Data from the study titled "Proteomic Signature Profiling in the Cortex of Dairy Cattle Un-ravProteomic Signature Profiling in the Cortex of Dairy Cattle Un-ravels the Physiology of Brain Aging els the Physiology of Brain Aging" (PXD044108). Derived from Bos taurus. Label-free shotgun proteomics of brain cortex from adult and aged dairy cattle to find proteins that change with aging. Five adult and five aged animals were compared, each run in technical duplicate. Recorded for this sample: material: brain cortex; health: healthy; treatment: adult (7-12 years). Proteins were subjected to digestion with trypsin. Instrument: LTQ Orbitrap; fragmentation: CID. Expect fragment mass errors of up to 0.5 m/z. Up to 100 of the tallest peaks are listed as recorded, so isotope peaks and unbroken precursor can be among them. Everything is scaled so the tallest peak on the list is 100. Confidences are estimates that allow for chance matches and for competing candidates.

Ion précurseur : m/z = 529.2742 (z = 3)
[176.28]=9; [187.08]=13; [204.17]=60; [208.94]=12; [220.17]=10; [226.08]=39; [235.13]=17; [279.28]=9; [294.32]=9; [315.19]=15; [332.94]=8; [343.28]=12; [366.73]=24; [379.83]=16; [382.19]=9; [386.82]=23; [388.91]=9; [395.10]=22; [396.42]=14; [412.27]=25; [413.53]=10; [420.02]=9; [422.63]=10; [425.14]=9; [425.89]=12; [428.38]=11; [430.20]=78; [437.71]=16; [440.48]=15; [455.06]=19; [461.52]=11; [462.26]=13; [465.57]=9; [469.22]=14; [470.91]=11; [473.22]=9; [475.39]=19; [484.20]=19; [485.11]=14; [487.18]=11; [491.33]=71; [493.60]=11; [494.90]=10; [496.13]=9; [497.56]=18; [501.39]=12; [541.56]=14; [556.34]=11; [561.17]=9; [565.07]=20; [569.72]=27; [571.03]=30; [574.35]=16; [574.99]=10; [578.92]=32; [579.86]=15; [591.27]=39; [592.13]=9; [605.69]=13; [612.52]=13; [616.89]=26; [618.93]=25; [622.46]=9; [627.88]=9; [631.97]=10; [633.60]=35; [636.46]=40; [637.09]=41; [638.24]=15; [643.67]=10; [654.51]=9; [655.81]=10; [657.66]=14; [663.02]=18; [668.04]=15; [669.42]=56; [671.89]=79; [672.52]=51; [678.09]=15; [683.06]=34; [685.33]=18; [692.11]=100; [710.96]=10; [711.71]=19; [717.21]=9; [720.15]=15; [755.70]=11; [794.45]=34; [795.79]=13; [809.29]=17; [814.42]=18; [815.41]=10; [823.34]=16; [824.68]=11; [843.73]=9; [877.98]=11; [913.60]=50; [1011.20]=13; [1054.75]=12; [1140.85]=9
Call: DKALEQEDKVPEGK (near certain)
Elemental formula: C67H112N18O26 | Matched intensity: 32% | Backbone bonds with an ion: 9 of 13 | Protein: Microtubule associated protein 1A (MAP1A, A0A3Q1M9Z4) | Species: Bos taurus | Residues whose order the peaks leave open: D8-V10, P11-E12, G13-K14
Explained peaks:
y2 204.17
b2-H2O 226.08
b5²⁺ 279.28
b3 315.19
b6²⁺ 343.28
b4 428.38
y4 430.20
y13³⁺ 491.33
b10²⁺ 578.92
y11²⁺ 636.46
y12²⁺ 671.89
b12-H2O²⁺ 683.06
b6 685.33
b12²⁺ 692.11
b7 814.42
b7 isotope 815.41